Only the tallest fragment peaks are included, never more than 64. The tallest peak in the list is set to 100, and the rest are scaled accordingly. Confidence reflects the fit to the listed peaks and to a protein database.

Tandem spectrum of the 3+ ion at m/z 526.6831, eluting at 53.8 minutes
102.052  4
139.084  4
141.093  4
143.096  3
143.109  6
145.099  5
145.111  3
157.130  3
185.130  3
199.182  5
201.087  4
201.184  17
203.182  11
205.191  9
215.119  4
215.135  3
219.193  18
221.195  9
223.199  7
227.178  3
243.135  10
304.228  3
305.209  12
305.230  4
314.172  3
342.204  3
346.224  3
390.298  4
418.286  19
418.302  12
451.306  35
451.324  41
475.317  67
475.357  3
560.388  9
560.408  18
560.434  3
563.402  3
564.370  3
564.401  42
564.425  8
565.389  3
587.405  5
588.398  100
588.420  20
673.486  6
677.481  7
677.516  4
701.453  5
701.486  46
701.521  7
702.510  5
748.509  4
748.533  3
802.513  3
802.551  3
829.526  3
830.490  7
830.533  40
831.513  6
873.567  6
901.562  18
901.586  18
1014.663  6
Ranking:
1. (+304.21)-LGLLEALLK(+304.21) [99%]
Calculated mass: 1577.0377 Da | Bond coverage: 8 of 8 | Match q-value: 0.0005 | Protein: THO complex subunit 2 (THOC2, A0ABI7VVE9) | Protein positions: 346-354 | Organism: Felis catus | Neutral mass: 1577.027 Da | Order not shown by the fragments: none
Ions assigned: internal AL (185.130); internal EA (201.087); internal LE (243.135); internal LEA (314.172); a1 (390.298); b1 (418.302); y1 (451.324); b2 (475.317); a3 (560.408); y2 (564.401); b3 (588.398); y3 (677.481); b4 (701.486); y4 (748.533); b5 (830.533); a6 (873.567); b6 (901.562); b7 (1014.663)

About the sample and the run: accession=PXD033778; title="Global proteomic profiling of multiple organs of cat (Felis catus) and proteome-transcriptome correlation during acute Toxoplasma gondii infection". The biological source of the sample is Felis catus. Sample details: time: 7 days post-infection. enzyme=trypsin. Which instrument? TripleTOF 5600.